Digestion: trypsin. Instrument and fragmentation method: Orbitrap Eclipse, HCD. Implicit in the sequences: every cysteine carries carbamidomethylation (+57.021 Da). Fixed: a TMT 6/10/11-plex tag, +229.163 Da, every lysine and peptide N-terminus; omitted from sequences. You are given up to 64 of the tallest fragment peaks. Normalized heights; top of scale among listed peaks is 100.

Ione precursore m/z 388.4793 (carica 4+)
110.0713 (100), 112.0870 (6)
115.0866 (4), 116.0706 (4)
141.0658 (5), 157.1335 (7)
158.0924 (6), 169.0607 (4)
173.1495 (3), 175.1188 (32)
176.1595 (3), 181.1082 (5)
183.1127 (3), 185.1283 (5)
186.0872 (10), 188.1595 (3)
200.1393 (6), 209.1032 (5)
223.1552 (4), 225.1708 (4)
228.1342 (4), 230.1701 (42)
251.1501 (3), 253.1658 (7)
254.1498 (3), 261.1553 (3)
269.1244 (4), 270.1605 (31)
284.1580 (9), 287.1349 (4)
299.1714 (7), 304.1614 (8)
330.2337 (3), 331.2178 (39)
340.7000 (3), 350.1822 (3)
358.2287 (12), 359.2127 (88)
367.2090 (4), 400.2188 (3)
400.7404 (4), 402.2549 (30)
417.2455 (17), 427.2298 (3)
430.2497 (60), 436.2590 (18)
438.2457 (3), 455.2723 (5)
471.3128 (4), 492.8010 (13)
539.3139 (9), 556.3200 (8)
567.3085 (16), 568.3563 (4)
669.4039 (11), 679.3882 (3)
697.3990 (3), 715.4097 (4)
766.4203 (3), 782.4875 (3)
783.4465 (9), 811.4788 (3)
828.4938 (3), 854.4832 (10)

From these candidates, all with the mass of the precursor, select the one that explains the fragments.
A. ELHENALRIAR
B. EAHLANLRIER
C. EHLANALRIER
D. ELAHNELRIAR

B, that is, EAHLANLRIER.

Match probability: 0.99
Peak identities: {"175.1188": "y1+", "304.1614": "y2+", "417.2455": "y3+", "400.7404": "y6++", "436.2590": "y7++", "492.8010": "y8++", "359.2127": "b1+", "430.2497": "b2+", "567.3085": "b3+", "284.1580": "b3++", "340.7000": "b4++", "158.0924": "y1-NH3+", "287.1349": "y2-NH3+", "400.2188": "y3-NH3+", "556.3200": "y4-NH3+", "669.4039": "y5-NH3+", "783.4465": "y6-NH3+", "854.4832": "y7-NH3+", "367.2090": "b5-H2O++", "331.2178": "a1+", "402.2549": "a2+", "539.3139": "a3+", "157.1335": "int LA-CO", "181.1082": "int AH-CO", "185.1283": "int LA", "186.0872": "int AN", "200.1393": "int NL-CO", "209.1032": "int AH", "223.1552": "int HL-CO", "228.1342": "int NL", "251.1501": "int HL", "299.1714": "int LAN", "455.2723": "int ANLR", "110.0713": "Imm-H", "112.0870": "Imm-R-NH3", "230.1701": "intact tag"}